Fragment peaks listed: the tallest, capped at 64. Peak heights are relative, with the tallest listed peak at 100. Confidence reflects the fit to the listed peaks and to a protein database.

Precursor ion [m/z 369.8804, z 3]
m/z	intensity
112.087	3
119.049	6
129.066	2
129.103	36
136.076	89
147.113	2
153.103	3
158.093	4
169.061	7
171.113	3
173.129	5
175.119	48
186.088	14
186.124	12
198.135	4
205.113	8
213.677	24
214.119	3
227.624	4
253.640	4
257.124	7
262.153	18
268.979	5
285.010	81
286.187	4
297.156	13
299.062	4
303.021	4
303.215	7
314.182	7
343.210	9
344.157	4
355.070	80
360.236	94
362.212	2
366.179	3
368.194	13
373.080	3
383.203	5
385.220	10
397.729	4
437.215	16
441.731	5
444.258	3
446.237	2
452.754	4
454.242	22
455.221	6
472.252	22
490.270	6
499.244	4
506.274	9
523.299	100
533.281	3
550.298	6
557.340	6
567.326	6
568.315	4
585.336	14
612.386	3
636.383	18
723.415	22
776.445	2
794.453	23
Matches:
#1 KGQASLYGKR	0.99
Elemental formula: C48H82N16O14; Precursor mass error: -0.2 ppm; Share of listed intensity explained: 66%; Cleavages seen: 9 of 9; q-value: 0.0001; Order not fixed by the main ion series: none
Explained peaks:
y4	523.299
y3	360.236
immonium Y	136.076
y1	175.119
y7	794.453
b5-18	454.242
y6	723.415
b5	472.252
y4^2+	262.153
y5	636.383
b6	585.336
GQ internal	186.088
b4-17	368.194
b3-17	297.156
b2	186.124
b4	385.220
y3-17	343.210
y4-17	506.274
b3	314.182
y2	303.215
GQA internal	257.124
b6-18	567.326
b5-17	455.221
y9^2+	490.270
a6	557.340
GQAS internal	344.157
y1-17	158.093
b5-18^2+	227.624
b6-17	568.315
y7^2+	397.729
y8-18^2+	452.754
a3	286.187
y4-17^2+	253.640
immonium R-17	112.087
a5	444.258
y6^2+	362.212
y7-18	776.445

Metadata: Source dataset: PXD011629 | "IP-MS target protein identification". Experimental condition: material: SDS-PAGE gel band of immunoprecipitate; treatment: immunoprecipitation with monoclonal antibody; extract: antibody pull-down, in-gel digest. Protein cleavage by trypsin. The experiment used HCD for fragmentation.